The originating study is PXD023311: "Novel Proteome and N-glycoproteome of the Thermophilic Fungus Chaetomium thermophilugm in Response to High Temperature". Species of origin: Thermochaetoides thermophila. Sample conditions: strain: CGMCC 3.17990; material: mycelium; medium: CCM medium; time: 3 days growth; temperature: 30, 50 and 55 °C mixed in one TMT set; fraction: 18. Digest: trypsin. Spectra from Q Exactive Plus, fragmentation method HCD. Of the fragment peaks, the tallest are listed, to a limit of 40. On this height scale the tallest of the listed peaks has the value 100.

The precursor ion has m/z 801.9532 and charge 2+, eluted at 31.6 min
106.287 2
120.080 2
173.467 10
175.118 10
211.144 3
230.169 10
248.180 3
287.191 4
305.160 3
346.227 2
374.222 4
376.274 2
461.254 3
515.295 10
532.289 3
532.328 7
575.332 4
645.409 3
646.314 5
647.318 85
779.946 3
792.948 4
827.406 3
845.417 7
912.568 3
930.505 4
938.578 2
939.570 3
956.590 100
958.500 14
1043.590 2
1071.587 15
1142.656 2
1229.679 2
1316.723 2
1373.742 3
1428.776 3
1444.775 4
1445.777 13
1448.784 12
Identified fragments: 175.118 y1 +R | 532.328 y4 +PLF | 645.409 y5 +L | 956.590 y8 +PTL | 1142.656 y10 +AD | 1229.679 y11 +S | 1316.723 y12 +S | 287.191 b1 +[TMT6plex]-G | 374.222 b2 +S | 461.254 b3 +S | 532.289 b4 +A | 647.318 b5 +D | 845.417 b7 +PT | 958.500 b8 +L | 1071.587 b9 +L | 1428.776 b12 +PLF | 305.160 y2-NH3 | 515.295 y4-NH3 | 938.578 y8-H2O | 939.570 y8-NH3 | 827.406 b7-H2O | 346.227 a2 | 930.505 a8 | 1043.590 a9 | 792.948 parent-H2O++ | 211.144 internal-LP | 120.080 Imm-F | 230.169 intact tag
Potential peptides:
  [TMT6plex]-GSSADPTLLPLFR - 0.99
Mods: a TMT 6/10/11-plex tag on the N-terminus | Molecular formula: C70[13C]4H120N17[15N]O21 | Calculated monoisotopic mass: 1601.8980 Da | Mass error: -3.8 ppm | Intensity explained: 83% | Bond coverage: 9 of 12 | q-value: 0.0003 | Observed mass: 1601.892 Da | Order not fixed by the main ion series: P6-T7, P10-F12